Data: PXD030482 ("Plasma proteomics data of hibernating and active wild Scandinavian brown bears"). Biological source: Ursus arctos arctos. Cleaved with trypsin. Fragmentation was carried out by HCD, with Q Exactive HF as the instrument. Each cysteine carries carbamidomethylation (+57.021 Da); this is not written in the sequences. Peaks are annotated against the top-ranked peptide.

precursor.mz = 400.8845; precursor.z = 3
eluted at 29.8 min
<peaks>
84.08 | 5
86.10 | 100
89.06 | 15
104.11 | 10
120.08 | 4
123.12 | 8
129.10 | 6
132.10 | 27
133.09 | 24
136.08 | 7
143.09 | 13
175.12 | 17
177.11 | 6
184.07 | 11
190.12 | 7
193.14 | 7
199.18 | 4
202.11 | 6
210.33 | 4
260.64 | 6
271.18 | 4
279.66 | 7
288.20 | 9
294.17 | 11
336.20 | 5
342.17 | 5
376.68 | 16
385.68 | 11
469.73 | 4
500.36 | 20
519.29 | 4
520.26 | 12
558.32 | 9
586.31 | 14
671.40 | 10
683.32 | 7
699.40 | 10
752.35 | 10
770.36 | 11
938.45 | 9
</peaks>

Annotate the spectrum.
132.10 [y1], 294.17 [b2], 520.26 [b4], 260.64 [b4^2], 683.32 [b5], 770.36 [b6], 385.68 [b6^2], 752.35 [b6-18], 376.68 [b6-18^2], 938.45 [b8-18], 469.73 [b8-18^2], 86.10 [imm L/I], 136.08 [imm Y]

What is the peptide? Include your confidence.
{"RHPEYSVSLL": "secure, 99%"}

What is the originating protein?
Albumin (ALB, A0A452QRW5, Ursus americanus), residues 358 to 367; number of other genes with the same peptide: 1.

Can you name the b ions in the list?
b2, b4, b5 and b6.